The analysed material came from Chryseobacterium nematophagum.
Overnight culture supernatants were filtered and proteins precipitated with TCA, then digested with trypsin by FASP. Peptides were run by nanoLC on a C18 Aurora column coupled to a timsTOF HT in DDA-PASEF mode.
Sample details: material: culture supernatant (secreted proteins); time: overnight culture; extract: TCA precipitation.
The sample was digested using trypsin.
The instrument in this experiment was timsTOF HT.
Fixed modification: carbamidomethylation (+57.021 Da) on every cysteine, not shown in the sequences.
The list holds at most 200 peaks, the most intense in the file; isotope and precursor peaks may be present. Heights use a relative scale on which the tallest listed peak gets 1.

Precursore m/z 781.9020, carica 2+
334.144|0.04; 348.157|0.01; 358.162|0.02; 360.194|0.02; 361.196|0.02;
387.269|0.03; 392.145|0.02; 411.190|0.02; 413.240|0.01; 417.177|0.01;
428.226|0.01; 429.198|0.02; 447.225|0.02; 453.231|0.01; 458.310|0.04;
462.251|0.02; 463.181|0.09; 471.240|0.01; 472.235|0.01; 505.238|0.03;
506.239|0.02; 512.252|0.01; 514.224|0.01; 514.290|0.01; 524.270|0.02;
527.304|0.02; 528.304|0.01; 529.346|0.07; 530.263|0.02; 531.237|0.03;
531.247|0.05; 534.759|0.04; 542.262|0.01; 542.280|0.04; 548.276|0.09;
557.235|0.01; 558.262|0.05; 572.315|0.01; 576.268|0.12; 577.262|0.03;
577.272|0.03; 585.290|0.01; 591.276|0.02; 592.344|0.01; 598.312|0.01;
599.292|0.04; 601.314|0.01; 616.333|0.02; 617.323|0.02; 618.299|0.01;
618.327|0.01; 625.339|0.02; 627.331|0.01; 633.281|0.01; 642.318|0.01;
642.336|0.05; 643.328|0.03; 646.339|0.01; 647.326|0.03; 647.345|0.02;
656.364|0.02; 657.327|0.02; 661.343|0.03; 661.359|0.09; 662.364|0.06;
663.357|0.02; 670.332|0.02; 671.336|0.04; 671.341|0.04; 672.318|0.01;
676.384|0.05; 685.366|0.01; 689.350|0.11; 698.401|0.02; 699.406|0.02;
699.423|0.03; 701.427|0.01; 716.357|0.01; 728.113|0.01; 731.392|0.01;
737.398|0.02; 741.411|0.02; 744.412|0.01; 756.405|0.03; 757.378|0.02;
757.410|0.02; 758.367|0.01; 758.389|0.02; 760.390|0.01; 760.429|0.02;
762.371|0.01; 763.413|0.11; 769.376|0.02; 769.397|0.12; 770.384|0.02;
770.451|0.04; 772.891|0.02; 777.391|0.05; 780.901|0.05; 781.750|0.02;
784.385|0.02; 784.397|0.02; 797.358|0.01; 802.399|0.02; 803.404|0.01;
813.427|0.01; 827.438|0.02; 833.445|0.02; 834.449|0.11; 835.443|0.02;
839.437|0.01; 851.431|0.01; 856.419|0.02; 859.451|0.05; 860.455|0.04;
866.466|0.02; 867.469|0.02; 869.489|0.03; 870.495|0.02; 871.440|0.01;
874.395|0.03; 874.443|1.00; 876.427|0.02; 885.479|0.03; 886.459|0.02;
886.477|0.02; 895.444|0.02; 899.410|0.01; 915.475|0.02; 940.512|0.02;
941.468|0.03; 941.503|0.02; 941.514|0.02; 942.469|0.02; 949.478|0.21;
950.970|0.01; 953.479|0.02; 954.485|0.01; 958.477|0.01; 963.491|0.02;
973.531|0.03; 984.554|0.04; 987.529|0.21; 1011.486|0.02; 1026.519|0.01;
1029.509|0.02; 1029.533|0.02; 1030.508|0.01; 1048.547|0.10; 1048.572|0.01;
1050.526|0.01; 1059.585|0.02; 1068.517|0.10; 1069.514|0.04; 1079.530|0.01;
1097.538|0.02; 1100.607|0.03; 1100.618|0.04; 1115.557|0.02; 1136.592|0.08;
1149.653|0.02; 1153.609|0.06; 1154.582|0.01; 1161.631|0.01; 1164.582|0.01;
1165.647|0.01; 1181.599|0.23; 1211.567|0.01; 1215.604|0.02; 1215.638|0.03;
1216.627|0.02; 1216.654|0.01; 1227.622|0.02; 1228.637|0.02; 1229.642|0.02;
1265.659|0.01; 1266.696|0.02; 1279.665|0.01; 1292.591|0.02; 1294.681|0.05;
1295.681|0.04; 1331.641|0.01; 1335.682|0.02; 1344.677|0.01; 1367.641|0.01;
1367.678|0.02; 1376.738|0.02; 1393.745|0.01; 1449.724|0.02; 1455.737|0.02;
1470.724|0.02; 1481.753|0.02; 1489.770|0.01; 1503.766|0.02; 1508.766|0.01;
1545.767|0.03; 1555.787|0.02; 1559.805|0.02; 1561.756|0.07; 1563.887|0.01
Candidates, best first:
#1 AFEDLLPDSITWR, 99%
Elemental formula: C72H107N17O22
Residues whose order the peaks leave open: A1-F2, D8-I10, T11-R13
What each peak is: 874.443 (y7) | 987.529 (y8) | 576.268 (b5) | 689.350 (b6) | 463.181 (b4) | 661.359 (a6) | 548.276 (a5) | 662.364 (a6 13C) | 558.262 (b5-H2O) | 777.391 (y6) | 671.341 (b6-H2O) | 577.272 (b5 13C) | 1215.638 (y10) | 1100.607 (y9) | 392.145 (int FED) | 462.251 (y3) | 772.891 (precursor-H2O++) | 358.162 (int EDL) | 1344.677 (y11) | 348.157 (b3)
Likely interfering peptide: GITNFHVPSDIIVDASM[Oxidation]AALVR (3+, m/z 781.41): 387.269 (y3) | 458.310 (y4) | 529.346 (y5) | 670.332 (b6) | 676.384 (y6) | 763.413 (y7) | 769.397 (b7) | 834.449 (y8) | 949.478 (y9) | 953.479 (b9) | 1048.547 (y10) | 1068.517 (b10) | 1161.631 (y11) | 1181.599 (b11) | 1294.681 (b12) | 1393.745 (b13)